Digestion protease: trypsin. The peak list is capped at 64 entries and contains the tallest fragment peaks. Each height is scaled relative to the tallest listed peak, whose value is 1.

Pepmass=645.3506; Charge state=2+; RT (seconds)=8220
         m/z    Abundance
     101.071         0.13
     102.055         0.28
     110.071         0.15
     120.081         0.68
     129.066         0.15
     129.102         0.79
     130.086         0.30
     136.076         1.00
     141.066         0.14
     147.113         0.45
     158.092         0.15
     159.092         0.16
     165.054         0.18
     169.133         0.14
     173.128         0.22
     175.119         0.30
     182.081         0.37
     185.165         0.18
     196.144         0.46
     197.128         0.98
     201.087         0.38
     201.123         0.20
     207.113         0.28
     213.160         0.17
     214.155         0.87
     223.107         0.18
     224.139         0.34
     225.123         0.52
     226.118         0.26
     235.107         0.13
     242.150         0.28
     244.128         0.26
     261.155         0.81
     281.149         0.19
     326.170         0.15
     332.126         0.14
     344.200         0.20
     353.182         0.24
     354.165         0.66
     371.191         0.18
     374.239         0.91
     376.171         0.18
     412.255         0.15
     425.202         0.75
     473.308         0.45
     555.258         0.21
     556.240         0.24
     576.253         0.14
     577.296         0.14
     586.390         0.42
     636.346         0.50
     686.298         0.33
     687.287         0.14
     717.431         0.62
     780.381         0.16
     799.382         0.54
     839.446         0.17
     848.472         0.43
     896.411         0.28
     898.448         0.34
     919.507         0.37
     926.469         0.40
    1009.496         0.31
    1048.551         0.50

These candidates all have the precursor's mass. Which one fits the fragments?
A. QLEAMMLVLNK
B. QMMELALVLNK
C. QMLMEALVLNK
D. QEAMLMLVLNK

Answer: A
Matched b and y ions by option: 11 for A, 5 for B, 5 for C and 6 for D.

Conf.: 0.99
Peak assignments: 147.113 y1, 261.155 y2, 374.239 y3, 473.308 y4, 586.390 y5, 717.431 y6, 848.472 y7, 919.507 y8, 1048.551 y9, 242.150 b2, 371.191 b3, 129.102 y1-H2O, 130.086 y1-NH3, 244.128 y2-NH3, 224.139 b2-H2O, 225.123 b2-NH3, 353.182 b3-H2O, 354.165 b3-NH3, 425.202 b4-NH3, 555.258 b5-H2O, 556.240 b5-NH3, 686.298 b6-H2O, 687.287 b6-NH3, 799.382 b7-H2O, 898.448 b8-H2O, 101.071 a1, 214.155 a2, 636.346 precursor-H2O^2+, 185.165 int. LV-CO, 201.087 int. EA, 213.160 int. LV, 332.126 int. EAM, 344.200 int. MLV, 376.171 int. MML, 102.055 imm E